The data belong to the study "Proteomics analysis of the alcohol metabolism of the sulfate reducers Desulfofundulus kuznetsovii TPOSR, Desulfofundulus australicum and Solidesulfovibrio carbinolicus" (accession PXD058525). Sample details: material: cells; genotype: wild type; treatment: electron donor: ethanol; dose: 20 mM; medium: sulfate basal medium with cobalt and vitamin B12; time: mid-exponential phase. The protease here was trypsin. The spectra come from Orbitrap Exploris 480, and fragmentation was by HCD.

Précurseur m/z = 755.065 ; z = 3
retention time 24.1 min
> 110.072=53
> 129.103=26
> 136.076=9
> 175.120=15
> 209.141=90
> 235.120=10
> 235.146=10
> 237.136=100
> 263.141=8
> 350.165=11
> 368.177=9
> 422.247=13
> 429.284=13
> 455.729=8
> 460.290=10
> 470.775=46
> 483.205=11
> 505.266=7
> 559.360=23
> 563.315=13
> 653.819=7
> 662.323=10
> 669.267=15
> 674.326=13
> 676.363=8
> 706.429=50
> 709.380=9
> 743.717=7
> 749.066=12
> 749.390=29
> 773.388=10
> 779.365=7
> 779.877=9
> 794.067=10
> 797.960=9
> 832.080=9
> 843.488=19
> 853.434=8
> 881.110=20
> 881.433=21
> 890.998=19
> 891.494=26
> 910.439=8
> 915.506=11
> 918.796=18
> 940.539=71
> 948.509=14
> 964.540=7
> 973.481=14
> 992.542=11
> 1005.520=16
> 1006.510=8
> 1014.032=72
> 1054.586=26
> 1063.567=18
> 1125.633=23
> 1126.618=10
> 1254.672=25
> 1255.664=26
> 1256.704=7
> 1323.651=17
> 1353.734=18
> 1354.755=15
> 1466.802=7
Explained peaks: immonium H at 110.072, y1 at 175.120, a2 at 209.141, int. PH at 235.120, b2 at 237.136, b3-H2O at 350.165, b3 at 368.177, y7++ at 422.247, b8++ at 455.729, y4 at 460.290, y8++ at 470.775, b4 at 483.205, b9++ at 505.266, y5 at 559.360, y10++ at 563.315, b12-NH3++ at 653.819, b12++ at 662.323, b6 at 669.267, y6 at 706.429, y19+++ at 709.380, precursor-H2O+++ at 749.066, precursor-NH3+++ at 749.390, y14++ at 797.960, y7 at 843.488, y16++ at 890.998, y16++ 13C at 891.494, b8 at 910.439, y8 at 940.539, y17++ at 948.509, y18-NH3++ at 1005.520, y18++ at 1014.032, y9 at 1054.586, y19++ at 1063.567, y10 at 1125.633, y11 at 1254.672, b12 at 1323.651, y12 at 1353.734, y13 at 1466.802
Interpretation: HVMDGEKLVEANPHFVTALR, 99%
Mods: none
Protein: Ribonucleoside-diphosphate reductase (C3Y92_19175, A0A4P6HQG1)
Residues: 810-829